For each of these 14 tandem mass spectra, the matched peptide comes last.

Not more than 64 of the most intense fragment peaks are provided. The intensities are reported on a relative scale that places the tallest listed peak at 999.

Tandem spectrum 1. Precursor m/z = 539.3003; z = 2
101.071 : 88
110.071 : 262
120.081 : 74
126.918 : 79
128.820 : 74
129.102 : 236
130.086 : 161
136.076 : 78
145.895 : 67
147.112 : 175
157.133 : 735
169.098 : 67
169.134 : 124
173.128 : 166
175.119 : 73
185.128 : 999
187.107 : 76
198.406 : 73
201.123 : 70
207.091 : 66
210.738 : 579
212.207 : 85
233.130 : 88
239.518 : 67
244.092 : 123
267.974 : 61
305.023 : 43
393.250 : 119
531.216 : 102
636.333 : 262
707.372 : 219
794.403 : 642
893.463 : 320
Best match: LAVSAGADFVK (firm)
Modified residues: none; Calculated monoisotopic mass: 1076.5866 Da; Share of listed intensity explained: 65%
Peak annotations: imm F = 120.081 | y_1-H2O = 129.102 | y_1-NH3 = 130.086 | y_1 = 147.112 | a_2 = 157.133 | int VS-H2O = 169.098 | b_2 = 185.128 | int VS = 187.107 | int GAD = 244.092 | y_3 = 393.250 | y_6 = 636.333 | y_7 = 707.372 | y_8 = 794.403 | y_9 = 893.463

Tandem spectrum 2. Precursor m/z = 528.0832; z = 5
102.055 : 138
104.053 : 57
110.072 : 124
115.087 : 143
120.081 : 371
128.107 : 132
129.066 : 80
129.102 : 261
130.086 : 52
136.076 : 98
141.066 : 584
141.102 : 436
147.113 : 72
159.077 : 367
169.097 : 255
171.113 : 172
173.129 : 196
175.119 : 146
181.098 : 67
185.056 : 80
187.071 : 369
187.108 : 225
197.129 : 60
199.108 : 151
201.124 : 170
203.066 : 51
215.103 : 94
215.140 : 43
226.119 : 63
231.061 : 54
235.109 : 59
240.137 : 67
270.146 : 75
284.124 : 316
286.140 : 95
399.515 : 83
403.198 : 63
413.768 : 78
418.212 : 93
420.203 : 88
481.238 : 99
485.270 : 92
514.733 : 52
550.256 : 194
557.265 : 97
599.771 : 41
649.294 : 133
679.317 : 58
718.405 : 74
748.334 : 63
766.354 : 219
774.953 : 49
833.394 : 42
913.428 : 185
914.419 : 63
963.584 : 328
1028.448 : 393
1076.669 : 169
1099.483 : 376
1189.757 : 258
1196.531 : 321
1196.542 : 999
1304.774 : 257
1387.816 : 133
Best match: AGDKLPTEM[Oxidation]ELMDILHVSRPVLR (good)
Modified residues: oxidation on M9; Calculated monoisotopic mass: 2635.3826 Da; Share of listed intensity explained: 17%
Peak annotations: imm E = 102.055 | imm M = 104.053 | imm H = 110.072 | b_2 = 129.066 | y_1 = 175.119 | y_7++ = 413.768 | b_5 = 485.270 | y_12++ = 718.405 | y_13++ = 774.953 | y_8 = 963.584 | y_9 = 1076.669 | y_10 = 1189.757 | y_11 = 1304.774

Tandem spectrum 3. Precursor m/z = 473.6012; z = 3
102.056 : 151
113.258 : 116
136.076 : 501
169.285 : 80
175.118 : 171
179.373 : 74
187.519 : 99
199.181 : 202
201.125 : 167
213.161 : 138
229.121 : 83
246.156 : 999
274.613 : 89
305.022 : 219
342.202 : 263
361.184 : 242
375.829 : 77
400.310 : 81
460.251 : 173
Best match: LIDIVYELVDAR (good)
Modified residues: none; Calculated monoisotopic mass: 1417.7817 Da; Share of listed intensity explained: 72%
Peak annotations: imm E = 102.056 | imm Y = 136.076 | y_1 = 175.118 | a_2 = 199.181 | int IV = 213.161 | y_2 = 246.156 | b_3 = 342.202 | y_3 = 361.184 | y_4 = 460.251

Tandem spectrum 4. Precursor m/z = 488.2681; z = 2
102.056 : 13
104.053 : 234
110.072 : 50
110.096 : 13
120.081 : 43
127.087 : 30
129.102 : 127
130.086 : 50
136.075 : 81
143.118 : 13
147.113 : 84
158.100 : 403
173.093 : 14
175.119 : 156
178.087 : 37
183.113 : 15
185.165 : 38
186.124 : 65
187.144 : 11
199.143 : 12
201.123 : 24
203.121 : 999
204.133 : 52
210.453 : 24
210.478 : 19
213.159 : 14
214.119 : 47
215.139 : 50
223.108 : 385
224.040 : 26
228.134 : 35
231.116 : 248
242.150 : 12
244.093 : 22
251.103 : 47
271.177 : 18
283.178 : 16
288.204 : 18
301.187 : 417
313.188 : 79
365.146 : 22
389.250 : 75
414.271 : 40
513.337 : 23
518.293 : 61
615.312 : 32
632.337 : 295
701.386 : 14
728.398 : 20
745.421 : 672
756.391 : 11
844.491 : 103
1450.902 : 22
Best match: MVLNETLR (firm)
Modified residues: none; Calculated monoisotopic mass: 974.5219 Da; Share of listed intensity explained: 57%
Peak annotations: imm E = 102.056 | imm M = 104.053 | y_1 = 175.119 | int VL-CO = 185.165 | int TL-CO = 187.144 | a_2 = 203.121 | int VL = 213.159 | int TL = 215.139 | int LN = 228.134 | b_2 = 231.116 | int NE = 244.093 | y_2-NH3 = 271.177 | y_2 = 288.204 | y_3 = 389.250 | y_4 = 518.293 | y_5-NH3 = 615.312 | y_5 = 632.337 | y_6-NH3 = 728.398 | y_6 = 745.421 | y_7 = 844.491

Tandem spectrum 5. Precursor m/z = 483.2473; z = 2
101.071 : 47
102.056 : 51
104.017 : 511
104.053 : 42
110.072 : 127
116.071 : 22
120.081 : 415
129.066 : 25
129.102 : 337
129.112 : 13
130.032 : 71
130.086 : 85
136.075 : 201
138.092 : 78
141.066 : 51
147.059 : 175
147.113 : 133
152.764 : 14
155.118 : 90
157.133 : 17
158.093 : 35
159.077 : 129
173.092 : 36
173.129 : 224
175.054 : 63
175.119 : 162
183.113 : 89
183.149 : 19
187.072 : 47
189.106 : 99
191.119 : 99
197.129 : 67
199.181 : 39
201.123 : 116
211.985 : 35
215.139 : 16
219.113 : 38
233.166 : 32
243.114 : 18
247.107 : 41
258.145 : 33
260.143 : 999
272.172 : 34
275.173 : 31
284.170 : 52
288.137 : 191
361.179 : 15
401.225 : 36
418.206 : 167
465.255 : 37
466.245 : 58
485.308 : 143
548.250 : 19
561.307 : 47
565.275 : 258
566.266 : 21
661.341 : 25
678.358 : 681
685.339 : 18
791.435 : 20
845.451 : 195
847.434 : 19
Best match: C[+71.0371]ILFGGER (good)
Peak annotations: imm E = 102.056 | imm F = 120.081 | imm R = 129.112 | a_1 = 147.059 | y_1-NH3 = 158.093 | int GE-CO = 159.077 | y_1 = 175.119 | int GE = 187.072 | a_2 = 260.143 | b_2 = 288.137 | y_3 = 361.179 | b_3 = 401.225 | y_4 = 418.206 | y_5-NH3 = 548.250 | y_5 = 565.275 | y_6 = 678.358 | y_7 = 791.435

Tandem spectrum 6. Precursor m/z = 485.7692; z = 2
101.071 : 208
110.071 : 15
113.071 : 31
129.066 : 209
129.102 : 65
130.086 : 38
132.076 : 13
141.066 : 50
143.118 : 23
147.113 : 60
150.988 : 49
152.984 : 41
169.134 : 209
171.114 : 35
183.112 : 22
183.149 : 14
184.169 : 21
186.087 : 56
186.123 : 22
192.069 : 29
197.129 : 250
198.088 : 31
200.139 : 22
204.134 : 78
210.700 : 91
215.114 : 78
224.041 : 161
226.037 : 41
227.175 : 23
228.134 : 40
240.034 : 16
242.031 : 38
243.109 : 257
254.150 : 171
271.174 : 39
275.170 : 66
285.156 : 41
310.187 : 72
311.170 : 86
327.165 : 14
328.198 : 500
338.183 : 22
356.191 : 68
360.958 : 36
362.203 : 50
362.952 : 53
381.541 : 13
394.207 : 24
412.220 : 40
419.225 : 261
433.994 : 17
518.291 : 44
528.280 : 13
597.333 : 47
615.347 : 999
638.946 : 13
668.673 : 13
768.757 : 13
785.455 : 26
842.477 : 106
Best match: GAGGLPVGSAGK (firm)
Modified residues: none; Calculated monoisotopic mass: 969.5243 Da; Share of listed intensity explained: 78%
Peak annotations: a_2 = 101.071 | b_2 = 129.066 | y_1-H2O = 129.102 | y_1-NH3 = 130.086 | int GL-CO = 143.118 | y_1 = 147.113 | int PV-CO = 169.134 | int GL = 171.114 | b_3 = 186.087 | y_2-H2O = 186.123 | int PV = 197.129 | y_2 = 204.134 | a_4 = 215.114 | int GGL = 228.134 | b_4 = 243.109 | int PVG = 254.150 | y_3 = 275.170 | a_5 = 328.198 | b_5-H2O = 338.183 | b_5 = 356.191 | y_4 = 362.203 | int PVGSA = 412.220 | y_5 = 419.225 | y_6 = 518.291 | y_7-H2O = 597.333 | y_7 = 615.347 | y_9 = 785.455 | y_10 = 842.477

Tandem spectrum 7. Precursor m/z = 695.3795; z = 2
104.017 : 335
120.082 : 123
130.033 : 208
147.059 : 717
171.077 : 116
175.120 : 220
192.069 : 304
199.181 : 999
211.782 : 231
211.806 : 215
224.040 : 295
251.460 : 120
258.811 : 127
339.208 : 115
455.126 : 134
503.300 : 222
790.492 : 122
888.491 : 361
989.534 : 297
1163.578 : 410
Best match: IIC[+71.0371]TNGTISQLR (good)
Peak annotations: y_1 = 175.120 | a_2 = 199.181 | y_4 = 503.300 | y_8 = 888.491 | y_9 = 989.534 | y_10 = 1163.578

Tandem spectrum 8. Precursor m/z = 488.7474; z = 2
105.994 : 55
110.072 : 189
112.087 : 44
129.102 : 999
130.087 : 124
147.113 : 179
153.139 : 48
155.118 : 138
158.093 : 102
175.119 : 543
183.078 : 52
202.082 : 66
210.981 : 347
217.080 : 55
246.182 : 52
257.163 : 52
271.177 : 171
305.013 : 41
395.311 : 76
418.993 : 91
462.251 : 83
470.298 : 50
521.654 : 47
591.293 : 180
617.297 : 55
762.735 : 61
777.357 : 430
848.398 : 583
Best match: KAADELC[+71.0371]R (good)
Peak annotations: imm R-NH3 = 112.087 | y_1-NH3 = 158.093 | y_1 = 175.119 | b_3 = 271.177 | y_3 = 462.251 | y_4 = 591.293 | y_6 = 777.357 | y_7 = 848.398

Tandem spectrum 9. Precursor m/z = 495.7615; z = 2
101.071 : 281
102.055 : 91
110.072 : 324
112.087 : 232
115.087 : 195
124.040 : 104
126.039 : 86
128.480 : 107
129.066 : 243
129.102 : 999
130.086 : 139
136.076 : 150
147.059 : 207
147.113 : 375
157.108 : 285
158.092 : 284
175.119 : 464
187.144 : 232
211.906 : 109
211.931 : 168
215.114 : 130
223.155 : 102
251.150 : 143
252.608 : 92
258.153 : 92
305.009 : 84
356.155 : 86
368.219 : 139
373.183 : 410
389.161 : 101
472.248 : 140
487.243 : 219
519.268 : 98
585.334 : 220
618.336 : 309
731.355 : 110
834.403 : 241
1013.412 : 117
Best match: RTDVLC[+71.0371]GR (good)
Peak annotations: imm R-NH3 = 112.087 | y_1-H2O = 157.108 | y_1-NH3 = 158.092 | y_1 = 175.119 | y_2-NH3 = 215.114 | b_2 = 258.153 | b_3-NH3 = 356.155 | b_3 = 373.183 | y_3-NH3 = 389.161 | b_4 = 472.248 | prec-NH3++ = 487.243 | y_4 = 519.268 | b_5 = 585.334 | y_5 = 618.336 | y_7 = 834.403

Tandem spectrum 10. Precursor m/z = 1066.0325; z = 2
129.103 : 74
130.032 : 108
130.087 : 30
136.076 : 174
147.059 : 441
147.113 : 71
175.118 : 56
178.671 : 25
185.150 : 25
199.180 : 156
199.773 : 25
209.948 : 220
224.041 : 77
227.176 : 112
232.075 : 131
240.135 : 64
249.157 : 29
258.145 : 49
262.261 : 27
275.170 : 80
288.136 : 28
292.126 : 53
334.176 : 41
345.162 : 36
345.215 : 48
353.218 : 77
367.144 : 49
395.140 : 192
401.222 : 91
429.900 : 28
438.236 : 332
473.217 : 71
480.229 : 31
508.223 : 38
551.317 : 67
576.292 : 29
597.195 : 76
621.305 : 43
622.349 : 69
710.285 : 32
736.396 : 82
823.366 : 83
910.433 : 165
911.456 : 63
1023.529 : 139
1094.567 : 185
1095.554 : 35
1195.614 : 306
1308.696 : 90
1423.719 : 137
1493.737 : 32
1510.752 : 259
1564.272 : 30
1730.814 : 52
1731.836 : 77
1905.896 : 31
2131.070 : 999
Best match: ILC[+71.0371]GYSDITALC[+71.0371]NAIYQK (good)
Peak annotations: y_1-H2O = 129.103 | y_1-NH3 = 130.087 | imm Y = 136.076 | y_1 = 147.113 | a_2 = 199.180 | b_2 = 227.176 | int C[+71.0371]G = 232.075 | y_2-NH3 = 258.145 | y_2 = 275.170 | int LC[+71.0371] = 288.136 | int YQ = 292.126 | int C[+71.0371]GY = 395.140 | b_3 = 401.222 | y_3 = 438.236 | int ALC[+71.0371]N = 473.217 | int LC[+71.0371]GY = 508.223 | y_4 = 551.317 | b_5 = 621.305 | y_5 = 622.349 | y_6 = 736.396 | b_7 = 823.366 | y_7 = 910.433 | y_8 = 1023.529 | y_9 = 1094.567 | y_10 = 1195.614 | y_11 = 1308.696 | y_12 = 1423.719 | y_13-NH3 = 1493.737 | y_13 = 1510.752

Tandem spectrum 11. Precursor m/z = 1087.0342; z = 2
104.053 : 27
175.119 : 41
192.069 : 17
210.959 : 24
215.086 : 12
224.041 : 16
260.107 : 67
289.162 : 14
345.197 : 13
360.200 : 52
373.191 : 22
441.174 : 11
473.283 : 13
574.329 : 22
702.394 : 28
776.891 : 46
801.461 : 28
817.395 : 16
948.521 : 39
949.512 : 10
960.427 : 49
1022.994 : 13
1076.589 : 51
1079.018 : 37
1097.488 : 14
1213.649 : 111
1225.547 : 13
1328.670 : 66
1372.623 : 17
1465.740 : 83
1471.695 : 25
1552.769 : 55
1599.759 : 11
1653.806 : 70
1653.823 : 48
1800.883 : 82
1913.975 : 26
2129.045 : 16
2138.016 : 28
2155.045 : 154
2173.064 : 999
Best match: GAMLFTSHDHQFVQTIANR (firm)
Modified residues: none; Calculated monoisotopic mass: 2172.0535 Da; Share of listed intensity explained: 85%
Peak annotations: imm M = 104.053 | y_1 = 175.119 | b_3 = 260.107 | y_2 = 289.162 | a_4 = 345.197 | y_3 = 360.200 | b_4 = 373.191 | int TSHD = 441.174 | y_4 = 473.283 | y_5 = 574.329 | y_6 = 702.394 | y_13++ = 776.891 | y_7 = 801.461 | y_8 = 948.521 | b_9 = 960.427 | y_17++ = 1022.994 | y_9 = 1076.589 | b_10 = 1097.488 | y_10 = 1213.649 | b_11 = 1225.547 | y_11 = 1328.670 | b_12 = 1372.623 | y_12 = 1465.740 | b_13 = 1471.695 | y_13 = 1552.769 | b_14 = 1599.759 | y_14 = 1653.806 | y_15 = 1800.883 | y_16 = 1913.975 | prec = 2173.064

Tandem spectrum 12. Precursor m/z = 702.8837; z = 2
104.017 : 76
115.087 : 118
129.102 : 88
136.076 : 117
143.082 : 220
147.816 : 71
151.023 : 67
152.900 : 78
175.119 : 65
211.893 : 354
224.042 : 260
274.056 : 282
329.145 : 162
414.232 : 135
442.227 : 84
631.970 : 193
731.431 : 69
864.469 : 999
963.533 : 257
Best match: AAEGIVPEHVLNR (good)
Modified residues: none; Calculated monoisotopic mass: 1403.7521 Da; Share of listed intensity explained: 55%
Peak annotations: a_2 = 115.087 | b_2 = 143.082 | y_1 = 175.119 | b_4 = 329.145 | a_5 = 414.232 | b_5 = 442.227 | y_7 = 864.469 | y_8 = 963.533

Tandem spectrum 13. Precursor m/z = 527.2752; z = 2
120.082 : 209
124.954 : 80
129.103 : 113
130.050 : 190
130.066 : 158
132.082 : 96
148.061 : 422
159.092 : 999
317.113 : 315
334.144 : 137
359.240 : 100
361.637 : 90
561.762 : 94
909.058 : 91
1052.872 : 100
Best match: KLLSMFWE (good)
Modified residues: none; Calculated monoisotopic mass: 1052.5365 Da; Share of listed intensity explained: 61%
Peak annotations: imm F = 120.082 | y_1-H2O = 130.050 | y_1 = 148.061 | imm W = 159.092 | y_2 = 334.144

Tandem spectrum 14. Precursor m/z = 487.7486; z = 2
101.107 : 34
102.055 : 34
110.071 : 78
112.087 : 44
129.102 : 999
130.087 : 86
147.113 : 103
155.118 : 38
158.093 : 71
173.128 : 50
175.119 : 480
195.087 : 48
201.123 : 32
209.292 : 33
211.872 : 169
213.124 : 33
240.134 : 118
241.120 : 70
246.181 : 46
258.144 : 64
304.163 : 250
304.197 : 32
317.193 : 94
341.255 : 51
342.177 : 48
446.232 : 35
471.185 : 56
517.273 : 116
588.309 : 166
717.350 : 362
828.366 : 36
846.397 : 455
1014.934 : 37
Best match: KEEAAEAAR (firm)
Modified residues: none; Calculated monoisotopic mass: 973.4829 Da; Share of listed intensity explained: 49%
Peak annotations: a_1 = 101.107 | imm E = 102.055 | imm R-NH3 = 112.087 | y_1-NH3 = 158.093 | y_1 = 175.119 | b_2-H2O = 240.134 | b_2-NH3 = 241.120 | b_2 = 258.144 | y_3 = 317.193 | y_4 = 446.232 | y_5 = 517.273 | y_6 = 588.309 | y_7 = 717.350 | y_8 = 846.397

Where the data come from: Source organism: Bacillus subtilis subsp. subtilis str. 168. The study maps protein–protein interactions in Bacillus subtilis by combining in-cell crosslinking MS, co-fractionation MS and AlphaFold-Multimer structure prediction. In this co-fractionation dataset, lysates of cells crosslinked in vivo with DSSO and of untreated cells (three replicates each) were separated by size exclusion chromatography and fractions analysed by label-free LC-MS/MS to compare co-elution profiles. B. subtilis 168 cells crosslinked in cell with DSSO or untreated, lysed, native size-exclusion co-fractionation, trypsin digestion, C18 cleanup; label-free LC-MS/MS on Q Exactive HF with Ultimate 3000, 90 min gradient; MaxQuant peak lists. Peptides were generated by digestion with trypsin.